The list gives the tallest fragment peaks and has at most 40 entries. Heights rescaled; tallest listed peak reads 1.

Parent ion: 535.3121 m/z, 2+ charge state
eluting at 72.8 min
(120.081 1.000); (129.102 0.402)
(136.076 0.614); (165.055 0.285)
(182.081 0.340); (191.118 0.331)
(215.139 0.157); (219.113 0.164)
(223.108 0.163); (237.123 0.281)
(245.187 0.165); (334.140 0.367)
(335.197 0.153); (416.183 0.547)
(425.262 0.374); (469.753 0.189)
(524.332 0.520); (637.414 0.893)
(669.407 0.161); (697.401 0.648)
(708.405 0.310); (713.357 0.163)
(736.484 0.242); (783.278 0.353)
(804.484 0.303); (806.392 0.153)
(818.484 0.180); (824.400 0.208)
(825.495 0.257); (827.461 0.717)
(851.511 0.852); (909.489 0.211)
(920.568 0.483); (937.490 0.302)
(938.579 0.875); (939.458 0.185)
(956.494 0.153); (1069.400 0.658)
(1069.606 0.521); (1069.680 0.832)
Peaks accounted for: F immonium at 120.081 | a2 at 191.118 | b2 at 219.113 | b3 at 334.140 | y3 at 425.262 | y4 at 524.332 | y5 at 637.414 | y6 at 736.484 | y7 at 851.511
Best candidate: FADVLVHRL
Estimated confidence: 99%
Chemical formula: C50H80N14O12; Calculated monoisotopic mass: 1068.6080 Da; Error: +1.5 ppm; Backbone bonds with an ion: 5 of 8; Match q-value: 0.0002; Protein match: DIS3-like exonuclease 2 (DIS3L2, Q8IYB7); Protein positions: 706-714; Precursor neutral mass: 1068.610 Da

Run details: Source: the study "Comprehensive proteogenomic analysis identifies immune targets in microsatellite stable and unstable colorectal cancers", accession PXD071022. The sample comes from Homo sapiens. Recorded for this sample: material: primary tumor tissue (large intestine); clinical group: colorectal adenocarcinoma; extract: HLA class I peptides (W6/32 immunoprecipitation). Undigested sample; no protease applied. Instrument = Orbitrap Ascend.